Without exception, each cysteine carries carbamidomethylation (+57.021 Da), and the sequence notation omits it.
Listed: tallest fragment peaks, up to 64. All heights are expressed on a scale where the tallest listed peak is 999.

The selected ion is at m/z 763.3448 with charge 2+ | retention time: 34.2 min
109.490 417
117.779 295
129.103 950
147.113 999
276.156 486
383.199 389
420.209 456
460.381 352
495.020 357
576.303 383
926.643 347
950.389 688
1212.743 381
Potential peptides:
  SMEERTTDGVSGEK	90%
Modified residues: none
Molecular formula: C59H100N18O27S
Explained intensity: 61%
Bonds covered: 4 of 13
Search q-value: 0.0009
From protein: Uncharacterized protein (LtaPh_3120300, A0A640KQ07)
Protein positions: 275-288
Protein's organism: Leishmania tarentolae
Neutral mass: 1524.675 Da
Order not shown by the fragments: S1-D8, G9-V10, S11-G12
What each peak is:
147.113 y(1)
129.103 y(1)-18
950.389 b(8)
276.156 y(2)
420.209 y(4)
576.303 y(6)

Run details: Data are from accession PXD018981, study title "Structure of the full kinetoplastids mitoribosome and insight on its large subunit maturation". The study covers Leishmania tarentolae and Trypanosoma cruzi cruzi. Proteins were subjected to digestion with trypsin. Instrument = Q Exactive; fragmentation = HCD.